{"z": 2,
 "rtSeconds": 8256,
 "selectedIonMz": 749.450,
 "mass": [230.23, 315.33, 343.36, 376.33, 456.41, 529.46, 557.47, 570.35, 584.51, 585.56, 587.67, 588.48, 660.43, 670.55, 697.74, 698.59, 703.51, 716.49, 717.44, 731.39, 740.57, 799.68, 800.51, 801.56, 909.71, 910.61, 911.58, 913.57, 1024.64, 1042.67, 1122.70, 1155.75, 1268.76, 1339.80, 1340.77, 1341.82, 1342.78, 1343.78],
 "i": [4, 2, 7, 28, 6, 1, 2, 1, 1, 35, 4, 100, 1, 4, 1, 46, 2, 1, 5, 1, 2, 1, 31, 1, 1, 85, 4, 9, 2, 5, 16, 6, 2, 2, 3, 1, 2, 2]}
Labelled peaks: y1 +K[TMT6plex] 376.33 | y3 +PD 588.48 | y5 +PD 800.51 | y6 +I 913.57 | y7 +E 1042.67 | y8 +L 1155.75 | b1 +[TMT6plex]-L 343.36 | b2 +L 456.41 | b3 +E 585.56 | b4 +I 698.59 | b6 +PD 910.61 | b8 +PD 1122.70 | y7-H2O 1024.64 | a1 315.33 | a3 557.47 | a4 670.55 | parent-H2O(2+) 740.57 | y5 M+1 801.56 | b6 M+1 911.58
Likeliest peptide: [TMT6plex]-LLEIPDPDK[TMT6plex]
Confidence: 0.99
Modifications: a TMT 6/10/11-plex tag on the N-terminus and a TMT 6/10/11-plex tag on K9
Theoretical neutral mass: 1496.8856 Da
Explained intensity: 91%
Measured neutral mass: 1496.885 Da

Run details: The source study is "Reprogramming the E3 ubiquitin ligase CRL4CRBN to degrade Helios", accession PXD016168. The specimen is from Homo sapiens. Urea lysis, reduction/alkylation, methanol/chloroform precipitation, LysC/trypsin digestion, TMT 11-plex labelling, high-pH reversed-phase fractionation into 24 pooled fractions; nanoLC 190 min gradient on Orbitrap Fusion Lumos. Sample details: run type: fraction series; strain: Jurkat; material: cells; health: T-cell acute lymphoblastic leukemia cell line; time: 4 hours; tmt channels: vehicle (DMSO) x3, ALV1 1 µM, ALV2 1 µM; fraction: 8. Enzyme used for proteolysis: trypsin. Tandem mass spectra were obtained on Orbitrap Fusion Lumos by means of CID fragmentation. Fragment m/z values are accurate only to about 0.5.